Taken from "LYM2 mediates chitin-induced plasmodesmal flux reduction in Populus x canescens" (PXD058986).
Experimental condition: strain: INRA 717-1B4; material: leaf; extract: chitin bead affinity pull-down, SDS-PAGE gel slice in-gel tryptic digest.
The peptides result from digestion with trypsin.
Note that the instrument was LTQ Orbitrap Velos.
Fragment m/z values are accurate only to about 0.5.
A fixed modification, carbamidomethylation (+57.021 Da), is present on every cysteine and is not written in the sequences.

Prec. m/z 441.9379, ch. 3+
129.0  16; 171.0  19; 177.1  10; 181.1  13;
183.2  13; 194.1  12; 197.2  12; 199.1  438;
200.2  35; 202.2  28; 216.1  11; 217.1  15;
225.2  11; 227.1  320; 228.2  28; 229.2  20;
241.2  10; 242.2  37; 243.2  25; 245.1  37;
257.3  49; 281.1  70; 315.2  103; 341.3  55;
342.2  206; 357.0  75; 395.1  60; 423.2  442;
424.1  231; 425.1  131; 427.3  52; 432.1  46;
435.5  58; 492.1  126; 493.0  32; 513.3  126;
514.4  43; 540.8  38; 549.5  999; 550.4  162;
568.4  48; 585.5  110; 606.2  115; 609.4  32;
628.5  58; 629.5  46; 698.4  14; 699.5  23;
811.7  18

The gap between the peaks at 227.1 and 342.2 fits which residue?
The spacing comes out at 115.1. That corresponds to aspartate (D), residue mass 115.0.

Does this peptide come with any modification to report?
No, none to report.

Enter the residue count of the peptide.
11 residues in total.

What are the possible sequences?
LLDLLKDPQIR
Estimated probability: 99%

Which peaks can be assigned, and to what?
513.3 is y4+; 257.3 is y4++; 492.1 is y8++; 549.5 is y9++; 606.2 is y10++; 227.1 is b2+; 342.2 is b3+; 568.4 is b5+; 199.1 is a2+; 514.4 is y4+ M+1

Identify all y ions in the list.
y4, y8, y9 and y10.

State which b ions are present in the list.
b2, b3 and b5.